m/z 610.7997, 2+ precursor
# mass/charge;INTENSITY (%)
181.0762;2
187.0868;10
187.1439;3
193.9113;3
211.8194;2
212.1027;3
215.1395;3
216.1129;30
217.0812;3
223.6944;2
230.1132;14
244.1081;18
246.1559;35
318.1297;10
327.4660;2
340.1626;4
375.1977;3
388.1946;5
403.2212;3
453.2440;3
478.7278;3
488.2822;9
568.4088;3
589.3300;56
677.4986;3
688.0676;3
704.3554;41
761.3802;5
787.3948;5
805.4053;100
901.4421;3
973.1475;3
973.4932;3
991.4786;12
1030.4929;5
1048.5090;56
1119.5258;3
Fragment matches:
- 246.1559: y2 +AR
- 375.1977: y3 +E
- 488.2822: y4 +I
- 589.3300: y5 +T
- 704.3554: y6 +D
- 805.4053: y7 +T
- 991.4786: y8 +W
- 1048.5090: y9 +G
- 230.1132: b3 +TAG
- 787.3948: y7-H2O
- 1030.4929: y9-H2O
- 212.1027: b3-H2O
- 187.1439: TI-CO internal
- 215.1395: TI internal
- 216.1129: GW-CO internal
- 217.0812: TD internal
- 244.1081: GW internal
- 318.1297: TDT internal
First choice: TAGWTDTIEAR (99%)
Molecular formula: C52H81N15O19
Error: +1.3 ppm
Backbone bonds with an ion: 8 of 10
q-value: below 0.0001
Species: Leishmania mexicana
Neutral mass: 1219.585 Da

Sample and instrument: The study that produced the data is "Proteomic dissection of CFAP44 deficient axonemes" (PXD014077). Sample organism: Leishmania mexicana MHOM/GT/2001/U1103. Sample conditions: strain: MHOM/GT/2001/U1103 Cas9 T7; material: flagellar skeletons (axonemes) of promastigotes; genotype: parental (Cas9 T7); extract: detergent- and salt-insoluble flagellar skeleton fraction. The digestion used trypsin. Setup: Q Exactive, HCD.